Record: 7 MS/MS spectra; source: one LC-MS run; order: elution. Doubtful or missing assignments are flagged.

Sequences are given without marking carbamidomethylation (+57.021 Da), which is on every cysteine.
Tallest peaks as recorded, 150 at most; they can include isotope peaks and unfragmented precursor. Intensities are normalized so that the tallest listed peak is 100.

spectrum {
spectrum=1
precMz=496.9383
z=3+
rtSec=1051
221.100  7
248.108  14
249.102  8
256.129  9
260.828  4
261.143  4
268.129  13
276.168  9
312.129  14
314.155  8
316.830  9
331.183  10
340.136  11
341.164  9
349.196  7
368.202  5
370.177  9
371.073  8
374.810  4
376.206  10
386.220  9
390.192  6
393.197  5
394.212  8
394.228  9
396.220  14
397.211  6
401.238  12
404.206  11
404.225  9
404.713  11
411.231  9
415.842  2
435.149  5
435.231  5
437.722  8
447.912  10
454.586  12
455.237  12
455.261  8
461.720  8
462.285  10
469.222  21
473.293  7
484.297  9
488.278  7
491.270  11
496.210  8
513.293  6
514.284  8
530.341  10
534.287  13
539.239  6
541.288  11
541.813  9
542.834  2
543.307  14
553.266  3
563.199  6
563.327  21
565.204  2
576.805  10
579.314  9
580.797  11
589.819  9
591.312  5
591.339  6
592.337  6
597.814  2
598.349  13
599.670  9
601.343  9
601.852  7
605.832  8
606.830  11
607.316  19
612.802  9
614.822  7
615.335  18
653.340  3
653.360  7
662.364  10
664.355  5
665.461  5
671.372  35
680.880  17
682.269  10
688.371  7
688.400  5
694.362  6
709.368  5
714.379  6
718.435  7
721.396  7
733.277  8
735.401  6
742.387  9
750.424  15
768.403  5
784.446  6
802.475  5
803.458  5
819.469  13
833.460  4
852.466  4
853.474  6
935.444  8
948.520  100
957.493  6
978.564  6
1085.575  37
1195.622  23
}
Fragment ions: {"261.143": "y_2", "276.168": "b_2", "386.220": "b_3-H2O", "404.225": "b_3", "435.231": "internal HPTV", "447.912": "y_11^3", "491.270": "prec-NH3^3", "534.287": "y_9-H2O^2", "541.288": "b_4", "543.307": "y_9^2", "605.832": "b_10-H2O^2", "607.316": "y_10^2", "614.822": "b_10^2", "662.364": "b_11-H2O^2", "671.372": "b_11^2", "750.424": "y_6", "833.460": "y_7-H2O", "948.520": "y_8", "1085.575": "y_9", "1195.622": "y_10-H2O"}
Top candidate: FKQHPTVRPHLE [45%]
Neutral mass: 1487.793 Da

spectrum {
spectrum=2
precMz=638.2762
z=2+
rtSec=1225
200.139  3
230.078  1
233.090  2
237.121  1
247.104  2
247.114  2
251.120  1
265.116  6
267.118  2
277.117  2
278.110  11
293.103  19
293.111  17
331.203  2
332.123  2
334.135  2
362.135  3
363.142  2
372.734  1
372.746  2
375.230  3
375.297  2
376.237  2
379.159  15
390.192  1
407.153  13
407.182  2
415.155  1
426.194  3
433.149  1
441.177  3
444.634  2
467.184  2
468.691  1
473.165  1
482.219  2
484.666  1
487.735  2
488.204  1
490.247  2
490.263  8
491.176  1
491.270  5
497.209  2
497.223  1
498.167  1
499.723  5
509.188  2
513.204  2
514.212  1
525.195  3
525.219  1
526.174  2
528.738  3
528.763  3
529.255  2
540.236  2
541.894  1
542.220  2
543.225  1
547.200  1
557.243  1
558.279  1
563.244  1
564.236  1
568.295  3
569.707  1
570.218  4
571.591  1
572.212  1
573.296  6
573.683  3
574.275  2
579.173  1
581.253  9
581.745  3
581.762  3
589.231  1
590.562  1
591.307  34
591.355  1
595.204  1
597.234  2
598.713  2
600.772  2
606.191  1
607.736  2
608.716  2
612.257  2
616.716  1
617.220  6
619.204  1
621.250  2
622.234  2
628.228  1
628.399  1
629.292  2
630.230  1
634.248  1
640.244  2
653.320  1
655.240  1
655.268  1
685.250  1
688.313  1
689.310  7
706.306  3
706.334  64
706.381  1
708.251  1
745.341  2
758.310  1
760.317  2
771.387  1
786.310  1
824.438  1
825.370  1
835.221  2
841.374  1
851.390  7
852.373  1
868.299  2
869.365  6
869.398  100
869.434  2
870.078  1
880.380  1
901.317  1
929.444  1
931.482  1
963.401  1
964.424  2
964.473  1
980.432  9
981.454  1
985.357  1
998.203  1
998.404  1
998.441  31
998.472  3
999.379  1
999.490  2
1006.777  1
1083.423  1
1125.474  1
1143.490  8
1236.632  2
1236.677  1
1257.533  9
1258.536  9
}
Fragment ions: {"265.116": "internal YE-CO", "278.110": "b_3", "293.111": "internal YE", "375.230": "y_3", "379.159": "a_4", "407.153": "b_4", "426.194": "y_7-H2O^2", "490.263": "y_4", "491.270": "y_4 isotope", "499.723": "y_8^2", "509.188": "internal EYDT", "542.220": "a_5", "543.225": "a_5 isotope", "570.218": "b_5", "573.296": "y_5-H2O", "574.275": "y_5-NH3", "581.253": "y_9^2", "591.307": "y_5", "685.250": "b_6", "688.313": "y_6-H2O", "689.310": "y_6-NH3", "706.334": "y_6", "851.390": "y_7-H2O", "852.373": "y_7-NH3", "869.398": "y_7", "901.317": "b_8", "980.432": "y_8-H2O", "998.441": "y_8", "1083.423": "b_10-H2O", "1143.490": "y_9-H2O"}
Top candidate: GGYEYDTDTVR [99%]
Modified residues: none; Chemical formula: C54H78N14O22; Mass error: -2.9 ppm; Intensity explained: 62%; Backbone bonds with an ion: 7 of 10; Protein: Protease II PtrB (ptrB, A0A0H3C724); Protein positions: 411-421; Neutral mass: 1274.538 Da

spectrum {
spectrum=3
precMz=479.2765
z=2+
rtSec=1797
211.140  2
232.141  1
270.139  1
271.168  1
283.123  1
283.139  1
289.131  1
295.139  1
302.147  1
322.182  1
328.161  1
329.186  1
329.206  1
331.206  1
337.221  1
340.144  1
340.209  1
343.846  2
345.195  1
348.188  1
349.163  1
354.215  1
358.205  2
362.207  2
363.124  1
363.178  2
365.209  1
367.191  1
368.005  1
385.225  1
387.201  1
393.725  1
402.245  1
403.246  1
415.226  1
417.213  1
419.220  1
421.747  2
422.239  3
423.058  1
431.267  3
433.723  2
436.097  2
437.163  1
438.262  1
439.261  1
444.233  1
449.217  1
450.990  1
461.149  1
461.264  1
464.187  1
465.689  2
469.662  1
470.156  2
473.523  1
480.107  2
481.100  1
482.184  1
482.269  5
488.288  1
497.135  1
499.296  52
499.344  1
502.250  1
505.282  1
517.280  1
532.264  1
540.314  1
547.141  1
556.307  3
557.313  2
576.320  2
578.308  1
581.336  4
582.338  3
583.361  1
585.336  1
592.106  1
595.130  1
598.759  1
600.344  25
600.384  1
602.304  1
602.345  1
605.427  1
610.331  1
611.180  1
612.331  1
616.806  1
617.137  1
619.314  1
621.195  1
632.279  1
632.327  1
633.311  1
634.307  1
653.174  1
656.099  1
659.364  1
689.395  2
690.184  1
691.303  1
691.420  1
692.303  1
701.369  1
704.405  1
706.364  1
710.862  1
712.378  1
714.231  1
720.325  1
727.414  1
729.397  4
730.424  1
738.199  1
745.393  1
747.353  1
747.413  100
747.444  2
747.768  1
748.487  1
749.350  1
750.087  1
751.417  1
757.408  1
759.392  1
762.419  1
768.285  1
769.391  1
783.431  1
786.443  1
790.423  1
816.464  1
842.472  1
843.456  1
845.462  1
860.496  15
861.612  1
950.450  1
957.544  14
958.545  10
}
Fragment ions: {"211.140": "b_2", "232.141": "y_2", "331.206": "y_3", "358.205": "b_3", "362.207": "internal IFT", "365.209": "y_7-H2O^2", "385.225": "y_4-NH3", "402.245": "y_4", "417.213": "internal FTPA", "421.747": "y_8-H2O^2", "422.239": "y_8-NH3^2", "482.269": "y_5-NH3", "499.296": "y_5", "556.307": "b_5", "557.313": "b_5 isotope", "600.344": "y_6", "729.397": "y_7-H2O", "747.413": "y_7", "783.431": "b_8", "842.472": "y_8-H2O", "843.456": "y_8-NH3", "860.496": "y_8", "957.544": "prec", "958.545": "prec isotope"}
Top candidate: PIFTPAVGR [99%]
Modified residues: none; Chemical formula: C45H72N12O11; Mass error: -6.2 ppm; Intensity explained: 67%; Backbone bonds with an ion: 8 of 8; Protein: N-acetyl-gamma-glutamyl-phosphate reductase (argC, B8H555); Protein positions: 199-207; Neutral mass: 956.538 Da

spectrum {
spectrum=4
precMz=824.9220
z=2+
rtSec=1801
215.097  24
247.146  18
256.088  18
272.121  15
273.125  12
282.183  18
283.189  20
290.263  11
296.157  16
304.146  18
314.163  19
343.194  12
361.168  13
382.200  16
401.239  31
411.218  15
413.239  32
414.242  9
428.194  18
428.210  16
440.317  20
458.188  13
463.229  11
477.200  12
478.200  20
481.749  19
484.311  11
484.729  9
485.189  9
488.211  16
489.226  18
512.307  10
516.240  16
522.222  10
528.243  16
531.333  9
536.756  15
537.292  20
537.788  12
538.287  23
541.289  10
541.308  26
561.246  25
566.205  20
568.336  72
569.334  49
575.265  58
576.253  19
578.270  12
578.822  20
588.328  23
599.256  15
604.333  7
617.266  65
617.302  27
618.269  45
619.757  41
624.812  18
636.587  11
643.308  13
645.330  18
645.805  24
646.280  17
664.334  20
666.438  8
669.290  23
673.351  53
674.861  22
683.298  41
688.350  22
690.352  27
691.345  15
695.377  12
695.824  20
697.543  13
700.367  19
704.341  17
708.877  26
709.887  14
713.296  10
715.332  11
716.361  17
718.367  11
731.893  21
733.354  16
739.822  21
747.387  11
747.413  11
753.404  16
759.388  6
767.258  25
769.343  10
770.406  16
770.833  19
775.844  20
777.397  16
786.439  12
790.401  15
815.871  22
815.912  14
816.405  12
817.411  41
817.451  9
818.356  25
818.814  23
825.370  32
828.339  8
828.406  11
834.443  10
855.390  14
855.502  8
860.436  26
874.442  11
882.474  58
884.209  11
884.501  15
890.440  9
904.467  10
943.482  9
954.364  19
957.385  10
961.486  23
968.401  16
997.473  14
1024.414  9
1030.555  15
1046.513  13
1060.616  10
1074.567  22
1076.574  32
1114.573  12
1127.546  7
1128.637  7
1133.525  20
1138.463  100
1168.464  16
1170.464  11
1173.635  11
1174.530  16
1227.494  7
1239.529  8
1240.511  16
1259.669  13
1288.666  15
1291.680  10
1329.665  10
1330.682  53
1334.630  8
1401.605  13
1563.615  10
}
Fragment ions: no ion series assigned
Top candidate: none found
Neutral mass: 1647.829 Da

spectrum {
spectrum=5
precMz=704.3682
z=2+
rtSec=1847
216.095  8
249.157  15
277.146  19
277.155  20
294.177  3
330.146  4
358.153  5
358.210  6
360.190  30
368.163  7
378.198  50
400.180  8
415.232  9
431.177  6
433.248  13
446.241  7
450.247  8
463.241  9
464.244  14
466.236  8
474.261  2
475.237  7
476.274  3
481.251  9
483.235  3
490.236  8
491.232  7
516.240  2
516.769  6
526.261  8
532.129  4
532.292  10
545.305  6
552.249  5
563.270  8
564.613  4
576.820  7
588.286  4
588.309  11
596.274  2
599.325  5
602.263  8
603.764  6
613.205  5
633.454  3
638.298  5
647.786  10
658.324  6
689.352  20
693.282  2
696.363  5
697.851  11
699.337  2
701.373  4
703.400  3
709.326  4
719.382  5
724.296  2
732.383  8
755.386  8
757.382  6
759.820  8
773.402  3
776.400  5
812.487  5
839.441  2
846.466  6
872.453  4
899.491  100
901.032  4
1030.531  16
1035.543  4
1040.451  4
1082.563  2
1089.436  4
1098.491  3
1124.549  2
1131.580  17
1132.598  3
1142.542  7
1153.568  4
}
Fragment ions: {"216.095": "internal TGG", "249.157": "a_2", "277.155": "b_2", "330.146": "internal TMP", "360.190": "b_3-H2O", "378.198": "b_3", "450.247": "y_9^2", "474.261": "y_4", "491.232": "b_4-H2O", "588.286": "b_5-H2O", "588.309": "y_6", "689.352": "y_7", "701.373": "b_6-H2O", "719.382": "b_6", "899.491": "y_9", "1030.531": "y_10", "1131.580": "y_11"}
Top candidate: IYTMPITGGTPTR [99%]
Modified residues: none; Chemical formula: C62H102N16O19S; Mass error: -0.7 ppm; Intensity explained: 46%; Backbone bonds with an ion: 6 of 12; Protein: TolB protein (CCNA_00115, A0A0H3C2S9); Protein positions: 88-100; Neutral mass: 1406.722 Da

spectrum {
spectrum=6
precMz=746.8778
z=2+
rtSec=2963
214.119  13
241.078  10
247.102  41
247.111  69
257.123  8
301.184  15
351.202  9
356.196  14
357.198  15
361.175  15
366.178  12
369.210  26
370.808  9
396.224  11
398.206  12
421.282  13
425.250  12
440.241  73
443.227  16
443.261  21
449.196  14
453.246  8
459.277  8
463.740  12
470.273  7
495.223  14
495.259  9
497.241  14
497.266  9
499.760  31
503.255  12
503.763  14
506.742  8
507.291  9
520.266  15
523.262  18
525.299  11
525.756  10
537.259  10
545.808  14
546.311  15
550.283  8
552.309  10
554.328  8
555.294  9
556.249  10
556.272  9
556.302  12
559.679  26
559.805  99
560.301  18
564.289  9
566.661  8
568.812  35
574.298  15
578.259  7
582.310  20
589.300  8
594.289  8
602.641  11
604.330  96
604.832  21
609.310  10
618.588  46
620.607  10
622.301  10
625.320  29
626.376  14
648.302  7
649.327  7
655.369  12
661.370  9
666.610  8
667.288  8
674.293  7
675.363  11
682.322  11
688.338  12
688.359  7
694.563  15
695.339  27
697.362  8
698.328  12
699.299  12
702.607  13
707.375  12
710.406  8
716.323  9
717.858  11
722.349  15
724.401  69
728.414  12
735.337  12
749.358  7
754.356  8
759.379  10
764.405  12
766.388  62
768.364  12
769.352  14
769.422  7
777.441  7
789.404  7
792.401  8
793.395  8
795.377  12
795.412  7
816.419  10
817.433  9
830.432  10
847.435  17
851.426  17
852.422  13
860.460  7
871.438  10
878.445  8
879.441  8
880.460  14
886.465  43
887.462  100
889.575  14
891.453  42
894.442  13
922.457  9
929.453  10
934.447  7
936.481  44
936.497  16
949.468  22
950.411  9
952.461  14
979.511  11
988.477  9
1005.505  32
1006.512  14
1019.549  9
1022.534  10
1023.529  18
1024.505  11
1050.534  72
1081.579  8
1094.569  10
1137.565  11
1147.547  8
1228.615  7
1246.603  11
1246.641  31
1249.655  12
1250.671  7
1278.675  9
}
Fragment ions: {"247.111": "y_2", "257.123": "b_3", "356.196": "b_4", "369.210": "internal VPTA", "425.250": "a_5", "443.227": "y_4", "453.246": "b_5", "497.241": "internal AVYY", "537.259": "b_6-NH3", "625.320": "b_7", "695.339": "internal PTAVYY", "707.375": "b_8-NH3", "724.401": "b_8", "769.352": "y_6", "887.462": "b_9", "1022.534": "a_10", "1050.534": "b_10", "1137.565": "y_10", "1228.615": "b_12-H2O", "1246.641": "b_12"}
Top candidate: AQGVPTAVYYPVPM [65%]
Neutral mass: 1491.741 Da

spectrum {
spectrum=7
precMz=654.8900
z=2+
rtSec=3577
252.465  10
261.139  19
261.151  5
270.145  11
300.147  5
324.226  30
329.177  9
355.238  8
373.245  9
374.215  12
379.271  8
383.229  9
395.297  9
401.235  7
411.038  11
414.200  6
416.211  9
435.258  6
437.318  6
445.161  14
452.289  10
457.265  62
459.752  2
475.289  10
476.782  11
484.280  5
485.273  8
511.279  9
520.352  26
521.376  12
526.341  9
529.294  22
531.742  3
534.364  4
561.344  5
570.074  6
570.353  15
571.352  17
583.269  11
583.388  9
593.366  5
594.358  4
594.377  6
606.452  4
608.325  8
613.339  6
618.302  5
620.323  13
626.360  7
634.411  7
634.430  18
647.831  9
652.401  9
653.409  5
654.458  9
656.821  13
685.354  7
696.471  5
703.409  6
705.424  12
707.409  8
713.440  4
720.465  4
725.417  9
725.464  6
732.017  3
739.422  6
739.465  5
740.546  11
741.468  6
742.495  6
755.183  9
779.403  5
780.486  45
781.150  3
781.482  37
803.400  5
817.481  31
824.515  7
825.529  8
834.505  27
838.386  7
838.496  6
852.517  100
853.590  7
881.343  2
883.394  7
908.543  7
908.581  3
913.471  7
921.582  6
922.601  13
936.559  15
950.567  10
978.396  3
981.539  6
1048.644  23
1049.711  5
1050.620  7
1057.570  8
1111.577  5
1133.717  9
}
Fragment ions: {"261.139": "y_2", "270.145": "b_3-H2O", "324.226": "internal PLL", "373.245": "a_4", "383.229": "b_4-H2O", "401.235": "b_4", "416.211": "internal SSLQ", "452.289": "internal LQPL", "457.265": "y_4", "511.279": "b_5-H2O", "520.352": "internal PLLPV", "529.294": "b_5", "570.353": "y_5", "626.360": "b_6", "739.422": "b_7", "780.486": "y_7", "781.482": "y_7 isotope", "834.505": "b_8-H2O", "852.517": "b_8", "908.543": "y_8", "1048.644": "b_10"}
Top candidate: LSSLQPLLPVLE [99%]
Modified residues: none; Chemical formula: C61H105N13O18; Mass error: -3.5 ppm; Intensity explained: 44%; Backbone bonds with an ion: 6 of 11; Protein: Chaperonin GroEL (groEL, B8H163); Protein positions: 227-238; Neutral mass: 1307.765 Da

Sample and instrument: The sample was prepared from Caulobacter vibrioides NA1000. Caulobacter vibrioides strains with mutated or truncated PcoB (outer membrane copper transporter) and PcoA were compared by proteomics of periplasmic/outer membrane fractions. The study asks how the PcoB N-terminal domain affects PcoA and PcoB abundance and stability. Sample conditions: strain: NA1000; medium: PYE. Enzyme used for proteolysis: trypsin. The mass spectrometer was timsTOF Pro.